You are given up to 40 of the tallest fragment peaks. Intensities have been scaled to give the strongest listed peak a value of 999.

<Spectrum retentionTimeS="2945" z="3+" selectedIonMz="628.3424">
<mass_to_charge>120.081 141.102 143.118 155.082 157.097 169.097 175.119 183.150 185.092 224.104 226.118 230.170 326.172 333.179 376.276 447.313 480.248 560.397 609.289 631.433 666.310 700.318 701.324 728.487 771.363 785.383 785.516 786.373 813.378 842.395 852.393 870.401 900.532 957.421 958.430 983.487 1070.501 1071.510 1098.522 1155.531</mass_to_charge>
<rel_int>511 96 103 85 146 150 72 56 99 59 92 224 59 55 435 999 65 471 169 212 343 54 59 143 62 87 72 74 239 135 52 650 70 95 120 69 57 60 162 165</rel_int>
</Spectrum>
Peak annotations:
* 376.276 = y(1)+
* 447.313 = y(2)+
* 560.397 = y(3)+
* 631.433 = y(4)+
* 728.487 = y(5)+
* 785.516 = y(6)+
* 900.532 = y(7)+
* 333.179 = b(1)+
* 480.248 = b(2)+
* 609.289 = b(3)+
* 666.310 = b(4)+
* 813.378 = b(5)+
* 870.401 = b(6)+
* 983.487 = b(7)+
* 1098.522 = b(8)+
* 1155.531 = b(9)+
* 852.393 = b(6)-H2O+
* 785.383 = a(5)+
* 141.102 = int PA-CO
* 155.082 = int GP
* 169.097 = int PA
* 226.118 = int GPA
* 120.081 = imm. F
* 230.170 = intact tag
Top candidate: [+229.1629]-CFEGFGIDGPAIAK[+229.1629] (0.99)
Monoisotopic mass: 1882.0065 Da
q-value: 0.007
Source protein: Complement factor H (CFH, P08603)
Organism: Homo sapiens
Measured neutral mass: 1882.005 Da
Order not fixed by the main ion series: none

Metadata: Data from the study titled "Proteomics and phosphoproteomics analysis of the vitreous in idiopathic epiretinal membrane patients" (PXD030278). The sample material stems from Homo sapiens. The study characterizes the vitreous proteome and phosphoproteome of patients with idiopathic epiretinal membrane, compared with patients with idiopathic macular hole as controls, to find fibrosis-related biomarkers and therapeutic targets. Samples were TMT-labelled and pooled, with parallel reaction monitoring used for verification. Recorded for this sample: material: vitreous humor. The peptides result from digestion with trypsin. Run on Orbitrap Exploris 480, fragmented with HCD.